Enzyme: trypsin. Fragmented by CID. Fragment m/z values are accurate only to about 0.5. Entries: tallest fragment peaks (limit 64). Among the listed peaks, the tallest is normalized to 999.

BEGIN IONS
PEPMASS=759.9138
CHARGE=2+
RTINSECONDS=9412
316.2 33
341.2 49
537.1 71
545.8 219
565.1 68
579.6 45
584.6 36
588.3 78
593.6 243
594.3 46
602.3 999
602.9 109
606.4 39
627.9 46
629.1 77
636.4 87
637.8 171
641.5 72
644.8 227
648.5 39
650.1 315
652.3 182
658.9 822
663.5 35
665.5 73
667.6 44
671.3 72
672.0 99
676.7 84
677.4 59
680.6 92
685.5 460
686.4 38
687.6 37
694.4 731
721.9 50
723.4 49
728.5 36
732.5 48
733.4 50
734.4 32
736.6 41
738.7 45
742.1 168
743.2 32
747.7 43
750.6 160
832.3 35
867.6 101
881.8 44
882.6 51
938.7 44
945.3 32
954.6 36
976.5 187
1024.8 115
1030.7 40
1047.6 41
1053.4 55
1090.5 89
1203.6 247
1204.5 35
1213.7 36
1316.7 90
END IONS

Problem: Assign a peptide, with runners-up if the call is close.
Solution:
- TGYKDSPNLNLIAL | very high, 99%

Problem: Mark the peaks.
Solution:
- y3, 316.2
- b10++, 545.8
- b11++, 602.3
- b6, 652.3
- b12++, 658.9
- y12-H2O++, 672.0
- b13-H2O++, 685.5
- b13++, 694.4
- y8, 867.6
- y9, 954.6
- b9, 976.5
- b10, 1090.5
- b11, 1203.6
- b11 isotope, 1204.5
- b12, 1316.7

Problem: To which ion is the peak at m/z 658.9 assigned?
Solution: The peak at m/z 658.9 is assigned to b12++, which represents the first 12 residues (TGYKDSPNLNLI), charge 2+.

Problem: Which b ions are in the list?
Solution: b6, b9, b10, b11, b12 and b13.